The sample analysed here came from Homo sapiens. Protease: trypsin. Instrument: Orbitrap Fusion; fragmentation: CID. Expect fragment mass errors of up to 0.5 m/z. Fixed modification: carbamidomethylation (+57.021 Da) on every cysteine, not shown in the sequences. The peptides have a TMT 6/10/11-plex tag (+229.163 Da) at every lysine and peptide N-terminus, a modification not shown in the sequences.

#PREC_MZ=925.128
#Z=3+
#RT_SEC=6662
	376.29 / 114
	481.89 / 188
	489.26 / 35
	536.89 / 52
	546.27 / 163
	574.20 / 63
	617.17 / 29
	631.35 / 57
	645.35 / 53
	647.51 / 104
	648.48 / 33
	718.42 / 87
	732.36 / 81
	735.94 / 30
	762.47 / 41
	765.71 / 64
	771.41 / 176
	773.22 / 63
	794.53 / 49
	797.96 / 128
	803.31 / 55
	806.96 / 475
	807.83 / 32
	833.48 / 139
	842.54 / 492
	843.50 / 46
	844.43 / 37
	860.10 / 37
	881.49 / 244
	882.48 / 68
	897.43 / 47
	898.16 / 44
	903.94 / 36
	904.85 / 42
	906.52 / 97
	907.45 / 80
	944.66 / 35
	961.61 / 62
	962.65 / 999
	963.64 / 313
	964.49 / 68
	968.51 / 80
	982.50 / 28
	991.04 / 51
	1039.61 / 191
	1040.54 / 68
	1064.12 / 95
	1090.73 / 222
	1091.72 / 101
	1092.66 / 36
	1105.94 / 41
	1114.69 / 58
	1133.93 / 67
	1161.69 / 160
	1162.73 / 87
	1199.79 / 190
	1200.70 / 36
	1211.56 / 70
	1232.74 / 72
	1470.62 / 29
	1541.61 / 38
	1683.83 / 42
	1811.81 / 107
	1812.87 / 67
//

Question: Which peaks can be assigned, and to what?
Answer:
y1 +K	376.29
y4 +TGI	647.51
y5 +F	794.53
y7 +PA	962.65
y7^2	481.89
y8 +Q	1090.73
y9 +A	1161.69
y10 +A	1232.74
y10^2	617.17
b5	631.35
b6 +S	718.42
b7 +Y	881.49
b8 +S	968.51
b9 +A	1039.61
b11 +GD	1211.56
b14 +SGD	1470.62
b14^2	735.94
b15 +A	1541.61
b15^2	771.41
b16^2 +A	806.96
b17 +A	1683.83
b17^2	842.54
b18 +Q	1811.81
b18^2	906.52
b21^2 +PAF	1064.12
b22^2 +T	1114.69
b24^2 +GI	1199.79
y7-H2O	944.66
b15-H2O^2	762.47
b16-H2O^2	797.96
b17-H2O^2	833.48
b18-H2O^2	897.43
y3 or y8^2	546.27
y4+i	648.48
b7+i	882.48
y7+i	963.64
b9+i	1040.54
y8+i	1091.72
y9+i	1162.73
b18+i	1812.87

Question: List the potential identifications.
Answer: ASGDASYSAGDSGDAAAQPAFTGIK
Assignment confidence: 0.99

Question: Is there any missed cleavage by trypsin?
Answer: Zero.

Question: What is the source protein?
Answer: Band 4.1-like protein 3 (EPB41L3, Q9Y2J2), residues 866 to 890.

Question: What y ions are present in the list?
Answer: y1, y4, y5, y7, y8, y9 and y10.

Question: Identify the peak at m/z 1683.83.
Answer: Assignment for m/z 1683.83: b17, i.e. the first 17 residues (ASGDASYSAGDSGDAAA), charge 1+.